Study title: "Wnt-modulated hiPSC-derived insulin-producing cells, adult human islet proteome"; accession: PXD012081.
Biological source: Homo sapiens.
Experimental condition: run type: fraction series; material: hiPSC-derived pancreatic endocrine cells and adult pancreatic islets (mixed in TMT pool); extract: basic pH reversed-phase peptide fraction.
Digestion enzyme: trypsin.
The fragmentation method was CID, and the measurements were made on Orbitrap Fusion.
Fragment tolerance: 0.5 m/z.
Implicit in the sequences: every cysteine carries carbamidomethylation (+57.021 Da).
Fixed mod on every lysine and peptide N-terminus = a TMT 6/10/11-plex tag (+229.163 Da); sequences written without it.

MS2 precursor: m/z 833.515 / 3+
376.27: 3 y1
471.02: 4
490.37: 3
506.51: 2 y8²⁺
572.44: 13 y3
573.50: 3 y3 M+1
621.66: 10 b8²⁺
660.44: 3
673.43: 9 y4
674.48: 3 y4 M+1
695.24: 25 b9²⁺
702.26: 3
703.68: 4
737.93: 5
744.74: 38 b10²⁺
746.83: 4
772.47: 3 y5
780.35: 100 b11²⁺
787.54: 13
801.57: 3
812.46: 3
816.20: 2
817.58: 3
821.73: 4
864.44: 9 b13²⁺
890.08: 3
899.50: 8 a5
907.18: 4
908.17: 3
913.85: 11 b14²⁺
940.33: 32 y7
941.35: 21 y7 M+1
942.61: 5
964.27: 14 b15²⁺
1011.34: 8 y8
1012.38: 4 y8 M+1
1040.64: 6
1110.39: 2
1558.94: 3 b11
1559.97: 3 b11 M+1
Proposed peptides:
1) KGSPVNSLFVAPAVTPVK | high, 99%
Modified residues: only the fixed ones | Chemical formula: C108[13C]12H199N24[15N]3O29 | Bonds covered: 8 of 17 | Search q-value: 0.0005 | Source protein: Cyclic GMP-AMP phosphodiesterase SMPDL3A (SMPDL3A, Q92484) | Observed mass: 2497.523 Da | Residues whose order the peaks leave open: K1-L8, P12-A13, P16-V17